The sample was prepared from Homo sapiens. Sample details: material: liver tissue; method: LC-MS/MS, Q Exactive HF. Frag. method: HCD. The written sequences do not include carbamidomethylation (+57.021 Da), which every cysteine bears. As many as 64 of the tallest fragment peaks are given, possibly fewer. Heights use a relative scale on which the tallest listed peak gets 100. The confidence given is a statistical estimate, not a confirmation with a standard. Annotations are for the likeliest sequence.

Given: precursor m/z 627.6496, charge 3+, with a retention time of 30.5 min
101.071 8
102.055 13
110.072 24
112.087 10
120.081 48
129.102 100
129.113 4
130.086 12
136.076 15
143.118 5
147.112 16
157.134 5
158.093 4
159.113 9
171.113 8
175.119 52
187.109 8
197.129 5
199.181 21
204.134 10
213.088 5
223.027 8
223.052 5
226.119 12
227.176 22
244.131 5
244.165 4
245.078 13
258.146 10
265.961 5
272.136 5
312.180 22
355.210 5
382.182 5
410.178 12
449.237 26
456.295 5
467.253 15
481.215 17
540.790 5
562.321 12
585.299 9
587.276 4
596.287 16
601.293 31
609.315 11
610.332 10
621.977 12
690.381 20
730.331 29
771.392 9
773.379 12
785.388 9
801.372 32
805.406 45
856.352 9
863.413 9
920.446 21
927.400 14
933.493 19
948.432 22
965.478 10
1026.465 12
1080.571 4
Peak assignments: y1 +R 175.119 | y2 +H 312.180 | y3 +H 449.237 | y4 +I 562.321 | y5 +Q 690.381 | y6 +D 805.406 | y7 +K 933.493 | y7^2+ 467.253 | y8 +F 1080.571 | y8^2+ 540.790 | b2 +RD 272.136 | b5 +ITD 601.293 | b6 +E 730.331 | b7 +A 801.372 | b8 +F 948.432 | b10^2+ +KD 596.287 | b13^2+ +QIH 785.388 | y1-17 158.093 | b10-18^2+ 587.276 | a1 129.113 | a7 773.379 | a8 920.446 | parent-17^3+ 621.977 | int KD 244.131 | int DE 245.078 | immonium Q 101.071 | immonium E 102.055 | immonium H 110.072 | immonium R-17 112.087 | immonium F 120.081
Call: RDITDEAFKDQIHHR
ID confidence: 0.99
Theoretical neutral mass: 1879.9289 Da | Explained intensity: 56% | Bond coverage: 11 of 14 | Observed mass: 1879.927 Da